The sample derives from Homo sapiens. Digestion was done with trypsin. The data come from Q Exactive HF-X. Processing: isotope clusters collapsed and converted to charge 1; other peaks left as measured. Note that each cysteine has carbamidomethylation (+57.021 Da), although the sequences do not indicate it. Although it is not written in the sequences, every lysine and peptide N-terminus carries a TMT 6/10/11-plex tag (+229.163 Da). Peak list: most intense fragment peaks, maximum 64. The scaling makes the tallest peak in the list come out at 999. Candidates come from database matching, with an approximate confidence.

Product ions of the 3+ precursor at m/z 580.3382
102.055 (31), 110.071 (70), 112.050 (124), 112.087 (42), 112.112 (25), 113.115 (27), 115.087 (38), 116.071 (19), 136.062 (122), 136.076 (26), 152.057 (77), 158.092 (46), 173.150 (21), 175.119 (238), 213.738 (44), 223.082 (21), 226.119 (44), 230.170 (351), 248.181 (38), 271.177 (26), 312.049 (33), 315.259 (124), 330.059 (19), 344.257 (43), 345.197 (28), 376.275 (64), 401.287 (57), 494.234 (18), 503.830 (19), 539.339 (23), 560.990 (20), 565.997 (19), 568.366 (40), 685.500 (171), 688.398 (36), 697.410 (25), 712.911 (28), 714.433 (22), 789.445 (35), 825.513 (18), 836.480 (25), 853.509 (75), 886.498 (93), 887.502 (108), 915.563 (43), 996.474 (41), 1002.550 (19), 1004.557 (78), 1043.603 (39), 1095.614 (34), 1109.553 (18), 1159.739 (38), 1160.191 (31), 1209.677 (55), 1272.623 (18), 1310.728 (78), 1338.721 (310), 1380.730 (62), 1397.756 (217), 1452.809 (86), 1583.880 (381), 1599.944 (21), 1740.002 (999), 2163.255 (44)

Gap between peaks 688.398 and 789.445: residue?
Subtraction gives 101.047, which matches the residue mass of threonine (T) (101.048).

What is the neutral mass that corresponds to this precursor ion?
Applying (m/z − 1.00728) × 3 yields 1737.993 Da.

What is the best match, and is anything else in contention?
IPQERPTSAELLR (99%)

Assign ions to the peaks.
y1 (175.12), y3 (401.29), y6 (688.40), y7 (789.45), y8 (886.50), b3 (568.37), b4 (697.41), b5 (853.51), b9 (1209.68), b10 (1338.72), y1-NH3 (158.09), y2-NH3 (271.18), b5-NH3 (836.48), a1 (315.26), a5 (825.51), a10 (1310.73), immonium E (102.06), immonium R-NH3 (112.09), tag ion (230.17)

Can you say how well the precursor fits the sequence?
The theoretical value, m/z 580.3386, yields a relative error of -0.7 ppm.